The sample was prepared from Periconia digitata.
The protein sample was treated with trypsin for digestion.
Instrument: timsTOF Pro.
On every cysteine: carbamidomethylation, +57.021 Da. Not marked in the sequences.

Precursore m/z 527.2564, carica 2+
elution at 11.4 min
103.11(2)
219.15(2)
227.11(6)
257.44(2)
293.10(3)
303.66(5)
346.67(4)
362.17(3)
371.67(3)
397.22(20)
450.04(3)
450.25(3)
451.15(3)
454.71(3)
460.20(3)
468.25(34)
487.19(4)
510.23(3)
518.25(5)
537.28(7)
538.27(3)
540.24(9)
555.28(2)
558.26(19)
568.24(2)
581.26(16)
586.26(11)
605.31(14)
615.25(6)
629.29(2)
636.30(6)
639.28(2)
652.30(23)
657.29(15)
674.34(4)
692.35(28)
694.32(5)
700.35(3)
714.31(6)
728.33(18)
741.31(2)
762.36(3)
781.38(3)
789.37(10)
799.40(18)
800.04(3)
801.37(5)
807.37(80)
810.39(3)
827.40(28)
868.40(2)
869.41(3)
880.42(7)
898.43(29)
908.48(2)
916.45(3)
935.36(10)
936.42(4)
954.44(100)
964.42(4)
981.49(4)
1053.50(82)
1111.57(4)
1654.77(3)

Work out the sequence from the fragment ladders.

Precursor: m/z 527.2564; charge: 2+; neutral mass: 1052.498 Da.

The y ions, taken from the C-terminus, build up from water plus a proton (19.018):
y2 227.11: +208.09 = possibly A + H (order not shown)
y4 397.22: +170.11 = possibly A + V, or G + L/I (order not shown)
y5 468.25: +71.03 = A
y6 605.31: +137.06 = H
y7 692.35: +87.04 = S
y8 807.37: +115.02 = D
y9 954.44: +147.07 = F
The gap from the last y ion to the whole peptide (MH+) is 99.07, which corresponds to V

b ladder (N-terminus first), start = proton (1.007):
b 362.17: +361.16 = a stretch of undetermined residues
b 586.26: +224.09 = possibly H + S (order not shown)
b 657.29: +71.03 = A
b 714.31: +57.02 = G
b 827.40: +113.09 = L/I
b 898.43: +71.03 = A
Taking water and the last b ion from MH+ leaves 137.06 = H

Peptide: VFDSHAGIAH | calculated mass: 1052.504 Da. The ladders do not distinguish L from I.

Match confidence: 0.99
Ion assignments: y2 at 227.11, y4 at 397.22, y5 at 468.25, y6 at 605.31, y7 at 692.35, y7²⁺ at 346.67, y8 at 807.37, y9 at 954.44, b3 at 362.17, b5 at 586.26, b6 at 657.29, b7 at 714.31, b8 at 827.40, b9 at 898.43, y7-H2O at 674.34, y8-H2O at 789.37, y9-H2O at 936.42, b5-H2O at 568.24, b6-H2O at 639.28, b9-H2O at 880.42, a2 at 219.15, a5 at 558.26, a6 at 629.29, precursor-H2O²⁺ at 518.25, precursor at 1053.50, int(FDSH) at 487.19